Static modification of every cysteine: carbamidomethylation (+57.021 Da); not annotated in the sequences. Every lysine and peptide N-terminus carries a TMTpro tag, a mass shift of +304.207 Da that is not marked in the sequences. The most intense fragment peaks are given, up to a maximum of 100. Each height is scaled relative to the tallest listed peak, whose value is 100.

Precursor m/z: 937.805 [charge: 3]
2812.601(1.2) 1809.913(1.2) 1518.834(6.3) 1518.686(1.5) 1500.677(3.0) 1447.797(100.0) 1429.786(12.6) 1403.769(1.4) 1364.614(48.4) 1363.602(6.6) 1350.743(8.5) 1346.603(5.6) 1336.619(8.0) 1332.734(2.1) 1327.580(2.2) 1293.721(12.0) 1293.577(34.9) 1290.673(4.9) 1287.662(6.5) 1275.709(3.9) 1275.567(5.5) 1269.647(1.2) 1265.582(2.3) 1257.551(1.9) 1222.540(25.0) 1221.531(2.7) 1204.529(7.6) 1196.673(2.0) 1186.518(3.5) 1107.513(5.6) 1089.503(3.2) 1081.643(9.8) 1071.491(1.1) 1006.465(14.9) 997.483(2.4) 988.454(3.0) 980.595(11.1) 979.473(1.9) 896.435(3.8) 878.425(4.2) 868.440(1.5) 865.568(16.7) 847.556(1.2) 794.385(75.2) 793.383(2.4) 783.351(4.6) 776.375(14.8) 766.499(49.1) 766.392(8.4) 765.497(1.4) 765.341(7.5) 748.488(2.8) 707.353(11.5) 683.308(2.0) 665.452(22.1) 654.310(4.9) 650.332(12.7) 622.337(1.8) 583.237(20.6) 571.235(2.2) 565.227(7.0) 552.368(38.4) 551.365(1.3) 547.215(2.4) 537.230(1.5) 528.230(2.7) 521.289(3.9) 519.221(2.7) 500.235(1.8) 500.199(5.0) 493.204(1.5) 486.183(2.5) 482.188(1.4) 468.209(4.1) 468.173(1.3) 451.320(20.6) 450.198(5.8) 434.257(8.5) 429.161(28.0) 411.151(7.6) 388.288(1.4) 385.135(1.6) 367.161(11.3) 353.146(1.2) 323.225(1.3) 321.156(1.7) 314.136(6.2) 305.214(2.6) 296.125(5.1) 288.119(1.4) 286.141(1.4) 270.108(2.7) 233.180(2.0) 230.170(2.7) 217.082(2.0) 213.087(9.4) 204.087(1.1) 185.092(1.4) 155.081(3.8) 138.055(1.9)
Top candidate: ESEGSPDTDAAPGPDTDVTLTK, very strong
PTMs: only the fixed ones | Elemental formula: C106[13C]14H193N25[15N]4O47 | Intensity explained: 86% | Bond coverage: 20 of 21 | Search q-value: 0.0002 | Organism: Rattus norvegicus | Measured neutral mass: 2810.393 Da | Order not shown by the fragments: P6-D7
Ion assignments:
ion	m/z
internal PG	155.08
internal SP	185.09
internal PD	213.09
internal SE	217.08
internal GPD	270.11
internal TDA	288.12
internal PDT-H2O	296.13
whole tag	305.21
internal PDT	314.14
internal PGPD	367.16
internal PDTD	429.16
b1	434.26
y1	451.32
internal PGPDT	468.21
internal PDTDA	500.20
b2	521.29
internal PDTDV	528.23
y2	552.37
internal PDTDAA	571.24
internal PGPDTD	583.24
a3	622.34
b3	650.33
y3	665.45
b4	707.35
y4-H2O	748.49
a5	766.39
y4	766.50
b5-H2O	776.38
b5	794.39
y5-H2O	847.56
y5	865.57
y6	980.60
b7-H2O	988.45
b7	1006.47
y7	1081.64
b8-H2O	1089.50
b8	1107.51
y8	1196.67
b9-H2O	1204.53
b9	1222.54
a10	1265.58
b10-H2O	1275.57
y9-H2O	1275.71
b10	1293.58
y9	1293.72
y10-H2O	1332.73
a11	1336.62
b11-H2O	1346.60
y10	1350.74
b11	1364.61
y11-H2O	1429.79
y11	1447.80
b13-H2O	1500.68
b13	1518.69
y12	1518.83

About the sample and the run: Sample species: Rattus norvegicus. Recorded for this sample: material: hippocampus; time: aged (70 weeks old at start); tmt mix: ethanol gavage and water gavage rats; fraction: 6. The peptides result from digestion with trypsin. The instrument was Q Exactive HF.